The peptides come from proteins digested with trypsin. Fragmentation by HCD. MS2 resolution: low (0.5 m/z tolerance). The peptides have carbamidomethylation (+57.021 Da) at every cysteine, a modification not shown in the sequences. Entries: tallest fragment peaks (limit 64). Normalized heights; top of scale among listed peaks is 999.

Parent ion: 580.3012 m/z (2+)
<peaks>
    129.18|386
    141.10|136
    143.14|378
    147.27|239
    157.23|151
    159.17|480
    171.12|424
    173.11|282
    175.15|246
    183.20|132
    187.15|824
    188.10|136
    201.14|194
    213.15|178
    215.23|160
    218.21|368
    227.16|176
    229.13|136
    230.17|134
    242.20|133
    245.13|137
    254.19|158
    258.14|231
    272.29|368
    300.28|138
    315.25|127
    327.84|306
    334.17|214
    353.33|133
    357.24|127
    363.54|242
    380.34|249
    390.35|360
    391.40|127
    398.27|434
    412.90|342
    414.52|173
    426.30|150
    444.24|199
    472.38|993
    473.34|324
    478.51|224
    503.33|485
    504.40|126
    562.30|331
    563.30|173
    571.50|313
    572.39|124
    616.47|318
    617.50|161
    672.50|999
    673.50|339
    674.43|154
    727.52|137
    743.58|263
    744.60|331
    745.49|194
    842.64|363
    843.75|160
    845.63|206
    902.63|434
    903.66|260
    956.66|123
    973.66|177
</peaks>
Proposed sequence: DAAGTQIIGDAK (confidence 0.99)
Mods: none | Chemical formula: C48H82N14O19 | Calculated mass: 1158.5881 Da | Cleavages seen: 9 of 11 | Source protein: Outer membrane protein SlpA (slpA, Q9RRB6) | Species: Deinococcus radiodurans | Observed mass: 1158.588 Da | Order not shown by the fragments: D1-A2, G9-D10
Fragment assignments: 147.27 y1, 218.21 y2, 390.35 y4, 503.33 y5, 616.47 y6, 744.60 y7, 845.63 y8, 902.63 y9, 973.66 y10, 187.15 b2, 258.14 b3, 315.25 b4, 129.18 y1-H2O, 727.52 y7-NH3, 398.27 b5-H2O, 159.17 a2, 571.50 p-H2O²⁺, 391.40 y4 13C, 504.40 y5 13C, 617.50 y6 13C, 745.49 y7 13C, 903.66 y9 13C